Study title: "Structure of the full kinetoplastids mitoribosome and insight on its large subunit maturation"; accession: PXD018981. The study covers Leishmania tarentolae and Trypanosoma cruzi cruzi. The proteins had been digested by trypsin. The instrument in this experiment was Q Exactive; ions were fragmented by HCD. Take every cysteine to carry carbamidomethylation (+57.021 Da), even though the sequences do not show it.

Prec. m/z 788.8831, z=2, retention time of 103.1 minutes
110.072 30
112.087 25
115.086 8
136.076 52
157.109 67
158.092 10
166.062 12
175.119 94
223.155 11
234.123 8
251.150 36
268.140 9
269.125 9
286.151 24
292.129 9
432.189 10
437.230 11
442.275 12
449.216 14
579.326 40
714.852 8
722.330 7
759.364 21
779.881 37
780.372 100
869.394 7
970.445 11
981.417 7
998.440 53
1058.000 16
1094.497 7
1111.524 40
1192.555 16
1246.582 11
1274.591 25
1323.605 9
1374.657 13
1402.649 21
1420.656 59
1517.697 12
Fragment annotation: 780.372 [precursor-NH3++]; 175.119 [y1]; 157.109 [y1-H2O]; 1420.656 [y11]; 998.440 [b8]; 136.076 [imm. Y]; 1111.524 [b9]; 579.326 [y4]; 779.881 [precursor-H2O++]; 112.087 [imm. R-NH3]; 1274.591 [b10]; 286.151 [y2-NH3]; 1402.649 [b11]; 1192.555 [y9]; 449.216 [y3-NH3]; 1374.657 [a11]; 970.445 [a8]; 158.092 [y1-NH3]; 292.129 [YQ internal]; 1323.605 [y10]; 869.394 [b7]; 1094.497 [b9-NH3]; 722.330 [b6]; 981.417 [b8-NH3]
Putative peptide: RPMSSYFELYQR
Confidence in the match: near certain, 98%
Error: +0.8 ppm | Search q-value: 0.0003 | Taxon: Leishmania tarentolae | Measured neutral mass: 1575.752 Da | Order not shown by the fragments: S4-Y6